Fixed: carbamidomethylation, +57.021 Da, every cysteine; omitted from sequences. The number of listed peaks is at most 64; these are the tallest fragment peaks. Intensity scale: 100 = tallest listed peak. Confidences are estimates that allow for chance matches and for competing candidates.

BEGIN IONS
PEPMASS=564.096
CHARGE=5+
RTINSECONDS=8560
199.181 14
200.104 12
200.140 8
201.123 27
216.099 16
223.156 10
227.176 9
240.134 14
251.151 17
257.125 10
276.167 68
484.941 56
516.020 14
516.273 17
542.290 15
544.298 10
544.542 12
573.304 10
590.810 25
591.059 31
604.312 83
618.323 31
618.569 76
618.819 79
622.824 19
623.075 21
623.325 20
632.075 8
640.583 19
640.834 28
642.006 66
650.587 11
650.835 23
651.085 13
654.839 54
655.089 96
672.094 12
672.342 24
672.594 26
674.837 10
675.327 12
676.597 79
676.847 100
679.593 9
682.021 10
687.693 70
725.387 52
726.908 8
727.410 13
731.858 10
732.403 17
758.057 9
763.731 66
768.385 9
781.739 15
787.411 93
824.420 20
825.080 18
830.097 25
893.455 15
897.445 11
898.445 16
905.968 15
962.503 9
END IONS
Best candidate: LSGAQADLHIGEGDSIRFGRFALETR
Match confidence: very likely, 90%
Mods: none; Backbone bonds with an ion: 11 of 25; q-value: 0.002; Protein match: Persulfide dioxygenase ETHE1, mitochondrial (Ethe1, Q9DCM0); Location: 105-130; Observed mass: 2815.444 Da; Order not fixed by the main ion series: L1-S2, G3-A4, G11-E12, G13-D14, S15-E24, T25-R26
What each peak is: 787.411 y21(3+) | 604.312 y16(3+) | 687.693 y18(3+) | 276.167 y2 | 763.731 y20(3+) | 642.006 y17(3+) | 484.941 y12(3+) | 725.387 y19(3+) | 201.123 b2 | 830.097 y22(3+) | 216.099 int SGA | 542.290 y14(3+) | 905.968 y16(2+) | 893.455 b9 | 240.134 b3-H2O | 727.410 y12(2+)+i | 897.445 y16-NH3(2+) | 257.125 int GAQ | 962.503 y17(2+) | 726.908 y12(2+)

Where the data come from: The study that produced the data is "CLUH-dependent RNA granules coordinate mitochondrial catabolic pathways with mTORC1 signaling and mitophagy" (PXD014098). Taxonomy: Mus musculus. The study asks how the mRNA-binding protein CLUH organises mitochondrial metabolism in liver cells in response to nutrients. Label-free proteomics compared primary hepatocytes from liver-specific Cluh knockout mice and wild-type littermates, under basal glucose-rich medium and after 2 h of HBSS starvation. The sample: material: primary hepatocytes; genotype: liver-specific Cluh knockout. Digestion protease: trypsin. Precursors were fragmented using HCD; instrument: Q Exactive.